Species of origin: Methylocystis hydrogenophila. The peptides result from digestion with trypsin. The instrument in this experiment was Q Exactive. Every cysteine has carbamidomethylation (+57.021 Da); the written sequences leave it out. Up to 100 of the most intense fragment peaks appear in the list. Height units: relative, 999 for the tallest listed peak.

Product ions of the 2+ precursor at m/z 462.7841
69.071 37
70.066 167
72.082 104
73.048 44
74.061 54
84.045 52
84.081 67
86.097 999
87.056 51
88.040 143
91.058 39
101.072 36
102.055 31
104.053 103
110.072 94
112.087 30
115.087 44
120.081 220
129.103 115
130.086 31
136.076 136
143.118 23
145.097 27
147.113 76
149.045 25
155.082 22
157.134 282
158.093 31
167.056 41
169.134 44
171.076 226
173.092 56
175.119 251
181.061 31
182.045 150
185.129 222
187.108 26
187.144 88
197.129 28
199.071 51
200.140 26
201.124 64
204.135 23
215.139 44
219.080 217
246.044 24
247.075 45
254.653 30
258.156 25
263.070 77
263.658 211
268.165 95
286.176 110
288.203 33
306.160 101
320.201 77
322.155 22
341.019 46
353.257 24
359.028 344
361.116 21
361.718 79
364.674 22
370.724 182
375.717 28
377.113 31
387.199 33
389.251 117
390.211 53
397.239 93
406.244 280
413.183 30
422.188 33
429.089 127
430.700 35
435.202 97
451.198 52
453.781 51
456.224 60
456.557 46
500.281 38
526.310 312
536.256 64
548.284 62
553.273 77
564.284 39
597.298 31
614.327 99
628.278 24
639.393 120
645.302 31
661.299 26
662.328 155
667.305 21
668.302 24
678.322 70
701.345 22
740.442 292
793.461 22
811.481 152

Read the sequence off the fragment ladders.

The precursor, m/z 462.7841 with charge state 2+, has neutral mass 923.554 Da.

In the y series, reading runs from the C-terminus and begins at water plus a proton (19.018):
y1 175.119: +156.101 = R
y2 288.203: +113.084 = L/I
y3 389.251: +101.048 = T
y4 526.310: +137.059 = H
y5 639.393: +113.083 = L/I
y6 740.442: +101.049 = T
y7 811.481: +71.039 = A
Delta (MH+ - last y): 113.08 = L/I

b series (read from the N-terminus; start 1.007, a proton):
b2 185.129: +184.122 = a gap consistent with A + L/I
b3 286.176: +101.047 = T

The matching peptide is IATLHTLR; 923.555 Da is its calculated mass. The steps do not tell L from I, so the letters chosen there are not shown by the ladders.

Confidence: 0.99
Explained peaks: {"74.061": "imm T", "86.097": "imm L/I", "110.072": "imm H", "112.087": "imm R-17", "145.097": "int AT-28", "155.082": "int AT-18", "157.134": "a2", "158.093": "y1-17", "173.092": "int AT", "175.119": "y1", "185.129": "b2", "187.144": "int TL-28", "197.129": "int TL-18", "215.139": "int TL", "254.653": "y4-18(2+)", "263.658": "y4(2+)", "268.165": "b3-18", "286.176": "b3", "288.203": "y2", "320.201": "y5(2+)", "361.718": "y6-18(2+)", "370.724": "y6(2+)", "389.251": "y3", "397.239": "y7-18(2+)", "406.244": "y7(2+)", "453.781": "precursor-18(2+)", "526.310": "y4", "639.393": "y5", "740.442": "y6", "793.461": "y7-18", "811.481": "y7"}